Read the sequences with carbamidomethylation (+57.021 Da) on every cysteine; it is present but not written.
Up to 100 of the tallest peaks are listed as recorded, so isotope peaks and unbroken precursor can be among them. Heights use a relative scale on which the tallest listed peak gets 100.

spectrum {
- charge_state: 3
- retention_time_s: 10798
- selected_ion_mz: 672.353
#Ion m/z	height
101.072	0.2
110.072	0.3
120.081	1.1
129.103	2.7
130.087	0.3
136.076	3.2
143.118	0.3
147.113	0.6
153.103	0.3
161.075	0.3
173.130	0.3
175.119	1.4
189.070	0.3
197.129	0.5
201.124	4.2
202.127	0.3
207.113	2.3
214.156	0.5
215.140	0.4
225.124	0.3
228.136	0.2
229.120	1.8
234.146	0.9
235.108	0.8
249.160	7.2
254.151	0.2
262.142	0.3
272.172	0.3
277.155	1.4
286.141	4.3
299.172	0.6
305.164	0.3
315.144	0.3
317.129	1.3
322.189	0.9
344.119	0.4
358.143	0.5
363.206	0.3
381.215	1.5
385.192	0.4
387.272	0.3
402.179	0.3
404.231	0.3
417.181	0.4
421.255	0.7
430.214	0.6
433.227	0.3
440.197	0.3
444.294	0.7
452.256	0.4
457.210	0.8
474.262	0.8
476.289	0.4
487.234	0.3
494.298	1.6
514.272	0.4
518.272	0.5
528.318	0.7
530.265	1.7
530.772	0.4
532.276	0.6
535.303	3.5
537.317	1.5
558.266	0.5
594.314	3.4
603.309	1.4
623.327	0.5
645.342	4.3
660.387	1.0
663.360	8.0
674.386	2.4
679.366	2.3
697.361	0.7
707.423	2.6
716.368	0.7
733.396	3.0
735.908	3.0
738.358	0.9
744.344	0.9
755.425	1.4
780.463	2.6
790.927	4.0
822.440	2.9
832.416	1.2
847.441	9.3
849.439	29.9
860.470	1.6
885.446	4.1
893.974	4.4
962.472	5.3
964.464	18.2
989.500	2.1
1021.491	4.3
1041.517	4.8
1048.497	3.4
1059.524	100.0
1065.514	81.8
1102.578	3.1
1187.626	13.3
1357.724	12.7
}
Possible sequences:
1. DLGMQIGLKPDNAW[Dioxidation]GIVR (high, 85%)
Modified residues: dioxidation on W14
Calculated monoisotopic mass: 2014.0306 Da
Bonds covered: 13 of 17
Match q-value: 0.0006
Protein match: Eukaryotic translation initiation factor 3 subunit 7 (TGVEG_317720B, V4YY60)
Location: 211-228
Protein's organism: Toxoplasma gondii
Annotated peaks:
1059.524  y(9)
1187.626  y(10)
1357.724  y(12)
847.441  y(7)
962.472  y(8)
1041.517  y(9)-H2O
893.974  y(16)²⁺
645.342  y(5)-NH3
286.141  b(3)
201.124  a(2)
790.927  y(14)-H2O²⁺
594.314  y(10)²⁺
733.396  y(6)
735.908  y(13)²⁺
679.366  y(12)²⁺
229.120  b(2)
530.265  y(9)²⁺
175.119  y(1)
317.129  internal GMQ
444.294  y(4)
716.368  y(6)-NH3
299.172  internal QIG
430.214  internal LGMQ
417.181  b(4)
530.772  y(9)²⁺ iso1
387.272  y(3)
202.127  a(2) iso1
189.070  internal GM
161.075  internal GM-CO
101.072  Imm-Q

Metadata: The study covers Homo sapiens and Toxoplasma gondii RH. Conditions of this sample: strain: RH AP2XII-1 mAID / AP2XI-2 mAID; material: infected human foreskin fibroblast cells; genotype: AP2XII-1 and AP2XI-2 conditional double knockdown (auxin-inducible degron); treatment: indole-3-acetic acid (AP2 depletion); time: 48 h; medium: DMEM with 10% fetal bovine serum. Digested with trypsin. The spectra were recorded on Q Exactive HF.